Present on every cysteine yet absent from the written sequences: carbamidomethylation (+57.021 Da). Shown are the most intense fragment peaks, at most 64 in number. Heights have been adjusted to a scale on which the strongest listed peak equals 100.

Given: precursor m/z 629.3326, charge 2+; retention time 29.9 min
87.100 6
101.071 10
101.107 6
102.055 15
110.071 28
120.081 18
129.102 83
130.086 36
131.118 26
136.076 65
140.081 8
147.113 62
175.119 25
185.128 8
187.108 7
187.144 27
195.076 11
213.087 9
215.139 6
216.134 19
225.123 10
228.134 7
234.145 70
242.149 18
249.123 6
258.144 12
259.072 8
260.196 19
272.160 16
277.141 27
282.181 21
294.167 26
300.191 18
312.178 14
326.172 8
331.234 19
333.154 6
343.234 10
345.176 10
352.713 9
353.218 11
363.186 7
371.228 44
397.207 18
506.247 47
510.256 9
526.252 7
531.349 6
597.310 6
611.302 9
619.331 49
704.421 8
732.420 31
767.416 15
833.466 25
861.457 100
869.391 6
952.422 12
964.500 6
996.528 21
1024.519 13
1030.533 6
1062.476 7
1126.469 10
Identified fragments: 147.113 y1, 234.145 y2, 397.207 y3, 526.252 y4, 964.500 y8, 294.167 b2, 506.247 b4, 619.331 b5, 732.420 b6, 861.457 b7, 1024.519 b8, 129.102 y1-H2O, 130.086 y1-NH3, 216.134 y2-H2O, 277.141 b2-NH3, 704.421 a6, 833.466 a7, 996.528 a8, 213.087 internal PD, 326.172 internal PDL, 101.107 immonium K, 102.055 immonium E, 110.071 immonium H, 136.076 immonium Y
Rank 1: HRPDLIEYSK (99%)
Molecular formula: C56H88N16O17; Intensity explained: 61%; Bonds covered: 7 of 9; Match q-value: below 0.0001; Taxon: Schistosoma mansoni; Neutral mass: 1256.651 Da; Order not shown by the fragments: H1-R2, P3-D4
Probably mixed in: IQM[Oxidation]EETFESK (2+), giving 242.149 b2, 363.186 y3, 510.256 y4, 611.302 y5, 869.391 y7

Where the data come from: Taxon: Schistosoma mansoni. Sample details: material: male head; time: adult, 45 days after mouse infection; sex: male. Proteins were proteolysed with trypsin.